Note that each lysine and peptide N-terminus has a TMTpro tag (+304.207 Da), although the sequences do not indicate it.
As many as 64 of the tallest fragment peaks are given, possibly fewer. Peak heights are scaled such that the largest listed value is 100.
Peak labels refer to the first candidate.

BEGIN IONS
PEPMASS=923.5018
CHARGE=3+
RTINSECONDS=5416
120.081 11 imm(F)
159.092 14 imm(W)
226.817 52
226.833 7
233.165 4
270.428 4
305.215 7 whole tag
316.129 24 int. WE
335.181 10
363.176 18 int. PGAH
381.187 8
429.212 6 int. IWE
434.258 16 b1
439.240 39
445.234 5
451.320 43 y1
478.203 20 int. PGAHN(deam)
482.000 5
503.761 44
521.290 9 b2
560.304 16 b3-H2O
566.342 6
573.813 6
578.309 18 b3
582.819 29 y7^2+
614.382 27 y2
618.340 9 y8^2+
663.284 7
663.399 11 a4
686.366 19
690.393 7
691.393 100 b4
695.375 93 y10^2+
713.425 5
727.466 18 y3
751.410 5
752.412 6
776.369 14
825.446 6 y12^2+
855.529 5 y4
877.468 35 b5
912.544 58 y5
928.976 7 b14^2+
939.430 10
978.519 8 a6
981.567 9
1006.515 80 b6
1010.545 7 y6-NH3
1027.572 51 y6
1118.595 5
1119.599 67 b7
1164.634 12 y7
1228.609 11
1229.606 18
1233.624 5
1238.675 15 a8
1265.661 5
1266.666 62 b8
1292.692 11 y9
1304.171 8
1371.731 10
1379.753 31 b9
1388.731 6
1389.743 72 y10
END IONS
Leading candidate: ESGIWELFIPGAHN(deam)GQLYK (99%)
Chemical formula: C117[13C]14H196N26[15N]4O35
Monoisotopic mass: 2767.4830 Da
Mass error: +0.2 ppm
Explained intensity: 75%
Cleavages seen: 18 of 18
Observed mass: 2767.484 Da
Order taken from the database: none

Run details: Protein digestion was performed with trypsin. Analysis was carried out on Orbitrap Fusion Lumos.